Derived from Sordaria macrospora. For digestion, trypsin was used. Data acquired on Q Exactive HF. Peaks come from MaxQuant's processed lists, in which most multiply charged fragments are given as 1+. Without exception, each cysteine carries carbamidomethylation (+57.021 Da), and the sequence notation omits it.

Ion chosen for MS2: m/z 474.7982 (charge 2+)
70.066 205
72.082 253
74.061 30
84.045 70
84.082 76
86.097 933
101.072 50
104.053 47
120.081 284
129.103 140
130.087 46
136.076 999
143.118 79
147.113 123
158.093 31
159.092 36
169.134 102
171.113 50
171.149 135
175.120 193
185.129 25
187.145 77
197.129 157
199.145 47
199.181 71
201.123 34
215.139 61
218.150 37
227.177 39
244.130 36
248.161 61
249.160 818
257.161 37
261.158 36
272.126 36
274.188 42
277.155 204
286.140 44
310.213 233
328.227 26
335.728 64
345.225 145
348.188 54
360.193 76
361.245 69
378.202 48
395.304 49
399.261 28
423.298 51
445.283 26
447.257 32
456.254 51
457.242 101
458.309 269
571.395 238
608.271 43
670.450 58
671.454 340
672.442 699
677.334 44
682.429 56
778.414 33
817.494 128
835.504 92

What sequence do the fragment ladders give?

In neutral form, the 2+ precursor at m/z 474.7982 has a mass of 947.582 Da.

With water plus a proton (19.018) as the starting point, the y ladder from the C-terminus reads:
y1 175.120: +156.102 = R
y2 274.188: +99.068 = V
y3 345.225: +71.037 = A
y4 458.309: +113.084 = L/I
y5 571.395: +113.086 = L/I
y6 672.442: +101.047 = T
y7 835.504: +163.062 = Y
The last y ion falls 113.09 short of MH+, which corresponds to L/I

b series, read from the N-terminus, starting from a proton (1.007):
b2 277.155: +276.148 = possibly L/I + Y (order not shown)
b3 378.202: +101.047 = T

The spectrum matches LYTLIAVR, whose calculated mass is 947.580 Da. The mass differences alone cannot distinguish L from I.

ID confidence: 99%
Matched peaks: {"72.082": "immonium V", "74.061": "immonium T", "86.097": "immonium L/I", "136.076": "immonium Y", "143.118": "internal AV-28", "158.093": "y1-17", "171.113": "internal AV", "175.120": "y1", "185.129": "internal IA", "187.145": "internal TL-28", "197.129": "internal TL-18", "199.181": "internal LI-28", "215.139": "internal TL", "227.177": "internal LI", "249.160": "a2", "257.161": "y2-17", "274.188": "y2", "277.155": "b2", "345.225": "y3", "360.193": "b3-18", "378.202": "b3", "399.261": "internal TLIA", "458.309": "y4", "571.395": "y5", "672.442": "y6", "817.494": "y7-18", "835.504": "y7"}